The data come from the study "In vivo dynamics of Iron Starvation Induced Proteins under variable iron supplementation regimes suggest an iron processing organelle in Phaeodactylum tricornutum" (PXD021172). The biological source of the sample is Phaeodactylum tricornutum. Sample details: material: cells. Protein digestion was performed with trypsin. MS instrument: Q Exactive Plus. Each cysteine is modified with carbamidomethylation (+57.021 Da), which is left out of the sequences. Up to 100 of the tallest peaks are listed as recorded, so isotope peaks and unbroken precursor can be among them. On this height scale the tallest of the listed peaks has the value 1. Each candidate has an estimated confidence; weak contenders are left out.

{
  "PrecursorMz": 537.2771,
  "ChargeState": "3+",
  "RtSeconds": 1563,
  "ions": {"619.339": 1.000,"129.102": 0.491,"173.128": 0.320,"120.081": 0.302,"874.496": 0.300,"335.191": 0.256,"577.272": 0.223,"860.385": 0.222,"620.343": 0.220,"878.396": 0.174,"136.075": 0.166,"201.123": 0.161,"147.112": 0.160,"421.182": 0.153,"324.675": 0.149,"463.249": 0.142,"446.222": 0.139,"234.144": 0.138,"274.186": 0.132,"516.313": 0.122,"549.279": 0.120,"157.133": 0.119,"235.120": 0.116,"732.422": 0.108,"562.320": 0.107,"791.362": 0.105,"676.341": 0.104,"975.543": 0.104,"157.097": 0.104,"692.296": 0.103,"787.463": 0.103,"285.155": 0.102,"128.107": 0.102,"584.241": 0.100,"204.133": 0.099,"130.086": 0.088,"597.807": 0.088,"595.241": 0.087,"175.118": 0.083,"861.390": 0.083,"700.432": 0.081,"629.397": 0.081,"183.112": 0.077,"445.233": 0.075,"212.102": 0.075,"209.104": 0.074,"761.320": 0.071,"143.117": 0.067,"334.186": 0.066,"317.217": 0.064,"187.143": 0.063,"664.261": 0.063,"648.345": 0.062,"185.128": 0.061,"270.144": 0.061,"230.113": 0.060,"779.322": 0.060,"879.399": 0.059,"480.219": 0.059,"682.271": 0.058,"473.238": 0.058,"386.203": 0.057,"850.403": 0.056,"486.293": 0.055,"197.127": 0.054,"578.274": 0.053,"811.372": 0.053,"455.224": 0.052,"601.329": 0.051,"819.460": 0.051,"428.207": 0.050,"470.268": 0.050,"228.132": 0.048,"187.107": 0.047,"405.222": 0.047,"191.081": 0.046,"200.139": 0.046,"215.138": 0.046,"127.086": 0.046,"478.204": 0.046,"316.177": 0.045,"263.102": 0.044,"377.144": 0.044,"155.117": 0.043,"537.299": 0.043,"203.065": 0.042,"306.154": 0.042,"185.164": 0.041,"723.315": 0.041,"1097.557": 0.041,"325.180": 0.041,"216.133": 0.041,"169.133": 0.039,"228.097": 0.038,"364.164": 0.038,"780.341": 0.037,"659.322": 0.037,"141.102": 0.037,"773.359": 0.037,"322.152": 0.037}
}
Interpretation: VPHADGVDSIGVQTSK
Assignment confidence: almost certain
Modified residues: none
Theoretical neutral mass: 1608.8107 Da
Precursor error: -0.8 ppm
Backbone bonds with an ion: 13 of 15
Protein's organism: Phaeodactylum tricornutum
Measured neutral mass: 1608.809 Da
Annotation:
y6 619.339
y1-H2O 129.102
y3 335.191
b6 577.272
b9-H2O 860.385
y6 isotope 620.343
b9 878.396
y1 147.112
int. PHAD 421.182
y4 463.249
y4-NH3 446.222
y2 234.144
a6 549.279
y7 732.422
y5 562.320
b8 791.362
b7 676.341
int. GVQ 285.155
y1-NH3 130.086
b9-H2O isotope 861.390
b3 334.186
a7 648.345
b9 isotope 879.399
int. GVQT 386.203
a9 850.403
b2 197.127
b6 isotope 578.274
y6-H2O 601.329
y8 819.460
b4 405.222
int. PHADG 478.204
b3-H2O 316.177
int. PHA 306.154
y2-H2O 216.133
a2 169.133
b8-H2O 773.359